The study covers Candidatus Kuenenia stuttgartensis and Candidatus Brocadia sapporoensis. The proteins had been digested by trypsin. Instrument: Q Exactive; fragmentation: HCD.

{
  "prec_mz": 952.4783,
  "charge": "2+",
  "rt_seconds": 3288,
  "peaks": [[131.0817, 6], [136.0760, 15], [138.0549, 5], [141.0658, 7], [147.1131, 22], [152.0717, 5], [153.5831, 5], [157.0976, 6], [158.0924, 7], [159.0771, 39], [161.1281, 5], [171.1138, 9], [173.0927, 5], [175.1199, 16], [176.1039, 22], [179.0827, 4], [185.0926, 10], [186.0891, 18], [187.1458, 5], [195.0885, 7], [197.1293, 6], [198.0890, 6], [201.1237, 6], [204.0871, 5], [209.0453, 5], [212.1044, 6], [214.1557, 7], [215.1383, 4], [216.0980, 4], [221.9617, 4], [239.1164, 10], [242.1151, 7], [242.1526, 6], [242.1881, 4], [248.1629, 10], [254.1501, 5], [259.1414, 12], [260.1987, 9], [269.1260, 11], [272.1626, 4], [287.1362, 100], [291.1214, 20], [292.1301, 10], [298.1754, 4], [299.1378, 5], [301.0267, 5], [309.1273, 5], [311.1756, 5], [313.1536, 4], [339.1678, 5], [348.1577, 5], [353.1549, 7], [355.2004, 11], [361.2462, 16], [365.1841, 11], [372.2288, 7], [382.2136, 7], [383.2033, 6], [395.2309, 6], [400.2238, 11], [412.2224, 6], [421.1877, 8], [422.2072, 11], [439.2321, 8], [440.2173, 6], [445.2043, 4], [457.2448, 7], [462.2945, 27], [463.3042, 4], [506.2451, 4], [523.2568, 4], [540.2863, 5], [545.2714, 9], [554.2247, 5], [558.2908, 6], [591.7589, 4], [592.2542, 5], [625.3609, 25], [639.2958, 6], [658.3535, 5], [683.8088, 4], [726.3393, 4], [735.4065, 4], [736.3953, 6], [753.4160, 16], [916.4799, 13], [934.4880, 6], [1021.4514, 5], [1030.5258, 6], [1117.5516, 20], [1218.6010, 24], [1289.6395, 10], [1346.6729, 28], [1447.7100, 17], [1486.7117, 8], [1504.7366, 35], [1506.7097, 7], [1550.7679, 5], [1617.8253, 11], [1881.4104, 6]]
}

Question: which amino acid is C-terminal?
The residue is lysine (K).

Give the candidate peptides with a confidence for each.
TGQLGTGATSNYQYTTLK (near certain, 99%)

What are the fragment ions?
{"131.08": "a2", "136.08": "imm. Y", "141.07": "b2-H2O", "147.11": "y1", "158.09": "internal-GQ-CO", "159.08": "b2", "171.11": "internal-LG", "173.09": "internal-AT", "186.09": "internal-GQ", "187.15": "internal-TL-CO", "197.13": "internal-TL-H2O", "198.09": "internal-GTG-H2O", "214.16": "internal-QL-CO", "215.14": "internal-TL", "216.10": "internal-GTG", "242.15": "internal-QL", "242.19": "y2-H2O", "254.15": "internal-LGT-H2O", "259.14": "a3", "260.20": "y2", "269.13": "b3-H2O", "272.16": "internal-LGT", "287.14": "b3", "292.13": "internal-YQ", "361.25": "y3", "372.23": "a4", "382.21": "b4-H2O", "400.22": "b4", "439.23": "b5-H2O", "440.22": "b5-NH3", "457.24": "b5", "462.29": "y4", "540.29": "b6-H2O", "558.29": "b6", "625.36": "y5", "735.41": "y6-H2O", "736.40": "y6-NH3", "753.42": "y6", "916.48": "y7", "1030.53": "y8", "1117.55": "y9", "1218.60": "y10", "1289.64": "y11", "1346.67": "y12", "1447.71": "y13", "1486.71": "y14-H2O", "1504.74": "y14", "1617.83": "y15"}

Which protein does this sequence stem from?
RCC1-like domain-containing protein (KsCSTR_43190, Q1PX59, Kuenenia stuttgartiensis), residues 315 to 332 (not unique: other genes encoding it, 1).

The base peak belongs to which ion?
m/z 287.1362 is due to b3, that is, the first 3 residues (TGQ), charge 1+.

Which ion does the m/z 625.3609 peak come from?
That peak, m/z 625.3609, is y5: the last 5 residues (YTTLK), charge 1+.

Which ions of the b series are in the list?
b2, b3, b4, b5 and b6.